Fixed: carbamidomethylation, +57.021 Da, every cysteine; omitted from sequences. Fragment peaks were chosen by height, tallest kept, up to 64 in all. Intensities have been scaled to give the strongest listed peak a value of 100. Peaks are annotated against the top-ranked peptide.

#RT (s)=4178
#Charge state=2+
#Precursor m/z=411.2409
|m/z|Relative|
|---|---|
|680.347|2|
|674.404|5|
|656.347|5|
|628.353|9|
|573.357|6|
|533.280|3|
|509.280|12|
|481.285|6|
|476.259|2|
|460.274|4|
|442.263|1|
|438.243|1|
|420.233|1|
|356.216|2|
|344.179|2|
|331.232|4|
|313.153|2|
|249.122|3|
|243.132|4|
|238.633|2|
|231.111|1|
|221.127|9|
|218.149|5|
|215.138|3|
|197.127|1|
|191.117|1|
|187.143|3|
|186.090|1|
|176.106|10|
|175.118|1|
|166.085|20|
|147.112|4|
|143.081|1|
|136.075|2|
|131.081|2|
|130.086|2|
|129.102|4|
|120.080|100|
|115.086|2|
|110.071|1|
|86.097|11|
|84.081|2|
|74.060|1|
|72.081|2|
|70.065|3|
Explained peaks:
74.06	immonium T
84.08	immonium K-NH3
86.10	immonium L/I
120.08	immonium F
129.10	y_1-H2O
130.09	y_1-NH3
147.11	y_1
187.14	TI-CO internal
197.13	TI-H2O internal
215.14	TI internal
218.15	y_2
221.13	a_2
231.11	b_2-H2O
243.13	IE internal
249.12	b_2
331.23	y_3
344.18	TIE internal
356.22	IEL internal
442.26	y_4-H2O
460.27	y_4
573.36	y_5
674.40	y_6
Putative IDs:
1) FTIELAK, probability 0.99
PTMs: none; Precursor mass error: -2.7 ppm; Backbone bonds with an ion: 6 of 6; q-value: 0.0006; Neutral mass: 820.467 Da; Stretches of unproven order: none

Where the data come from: The material is from Sparus aurata. Recorded for this sample: material: skin mucus; treatment: hypoxia. The protease here was trypsin. Measured on Q Exactive.